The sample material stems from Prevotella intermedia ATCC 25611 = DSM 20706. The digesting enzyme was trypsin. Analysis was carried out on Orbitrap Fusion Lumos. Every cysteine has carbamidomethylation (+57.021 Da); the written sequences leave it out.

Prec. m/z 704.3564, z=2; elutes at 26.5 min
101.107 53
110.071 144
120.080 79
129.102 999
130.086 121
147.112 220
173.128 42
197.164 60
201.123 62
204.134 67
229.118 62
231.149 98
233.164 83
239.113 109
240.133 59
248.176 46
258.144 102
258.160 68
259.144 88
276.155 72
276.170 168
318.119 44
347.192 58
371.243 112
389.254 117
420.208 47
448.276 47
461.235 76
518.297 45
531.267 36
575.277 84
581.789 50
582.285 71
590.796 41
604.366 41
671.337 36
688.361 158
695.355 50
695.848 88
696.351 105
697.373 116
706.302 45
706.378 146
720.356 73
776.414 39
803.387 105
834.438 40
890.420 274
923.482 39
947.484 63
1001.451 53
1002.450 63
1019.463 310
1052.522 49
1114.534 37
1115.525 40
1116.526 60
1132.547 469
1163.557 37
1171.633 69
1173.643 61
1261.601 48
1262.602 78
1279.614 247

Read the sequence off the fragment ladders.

Precursor: m/z 704.3564; charge: 2+; neutral mass: 1406.698 Da.

With water plus a proton (19.018) as the starting point, the y ladder from the C-terminus reads:
y1 147.112: +128.094 = K
y2 276.155: +129.043 = E
y3 347.192: +71.037 = A
y4 461.235: +114.043 = N
y5 575.277: +114.042 = N
y6 688.361: +113.084 = L/I
y7 803.387: +115.026 = D
y8 890.420: +87.033 = S
y9 1019.463: +129.043 = E
y11 1279.614: +260.151 = tentatively F + L/I, order unknown
Mass difference, last y ion to MH+: 128.09 = K

The b series goes from the N-terminus, and its starting value is a proton (1.007):
b2 276.170: +275.163 = tentatively F + K, order unknown
b3 389.254: +113.084 = L/I
b4 518.297: +129.043 = E
b6 720.356: +202.059 = tentatively A + M, or D + S, order unknown
b8 947.484: +227.128 = tentatively A + R, or L/I + N, or Q + V, order unknown
b ion 1261.601: +314.117 = an open gap
Final b -> MH+ less water: 128.09 = K

Across the two ladders, b 276.170 to the complement of y 1279.614: 147.07 = F

KFIESDLNNAEK matches; calculated mass 1406.704 Da. Telling L from I takes more than these masses.

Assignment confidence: high, 99%
Fragment assignments:
147.11 → y1
276.16 → y2
347.19 → y3
461.24 → y4
575.28 → y5
688.36 → y6
803.39 → y7
890.42 → y8
1019.46 → y9
1279.61 → y11
276.17 → b2
389.25 → b3
518.30 → b4
720.36 → b6
947.48 → b8
531.27 → b9^2
1261.60 → b11
129.10 → y1-18
130.09 → y1-17
258.14 → y2-18
671.34 → y6-17
1001.45 → y9-18
258.16 → b2-18
259.14 → b2-17
371.24 → b3-18
1115.53 → b10-17
101.11 → a1
248.18 → a2
695.36 → precursor-18^2
695.85 → precursor-17^2
201.12 → DL-28 internal
229.12 → DL internal
120.08 → imm F
696.35 → precursor-17^2+i
1002.45 → y9-18+i